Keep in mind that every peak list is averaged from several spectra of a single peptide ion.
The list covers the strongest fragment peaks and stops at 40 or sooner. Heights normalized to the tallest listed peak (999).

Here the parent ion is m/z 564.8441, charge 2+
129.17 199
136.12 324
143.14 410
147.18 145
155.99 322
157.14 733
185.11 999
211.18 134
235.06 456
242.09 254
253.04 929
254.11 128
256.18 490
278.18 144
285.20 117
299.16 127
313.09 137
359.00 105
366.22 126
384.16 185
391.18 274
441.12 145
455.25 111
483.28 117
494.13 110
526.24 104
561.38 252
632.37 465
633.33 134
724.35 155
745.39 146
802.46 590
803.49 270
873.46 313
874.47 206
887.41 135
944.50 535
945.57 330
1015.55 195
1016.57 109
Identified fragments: 185.11 is b2 | 157.14 is a2 | 802.46 is y8 | 944.50 is y10 | 256.18 is b3 | 632.37 is y6 | 945.57 is y10 iso1 | 873.46 is y9 | 391.18 is y3 | 803.49 is y8 iso1 | 561.38 is y5 | 874.47 is y9 iso1 | 129.17 is y1-H2O | 1015.55 is y11 | 384.16 is b5 | 745.39 is y7 | 147.18 is y1 | 278.18 is y2 | 633.33 is y6 iso1 | 299.16 is a4 | 366.22 is b5-H2O | 1016.57 is y11 iso1
Shortlist:
* LAAAGLAGILMK 0.99
Modified residues: none; Matched intensity: 62%

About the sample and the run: Sample from Zea mays. Fragment ions were generated by HCD. Fragment m/z values are accurate only to about 0.5.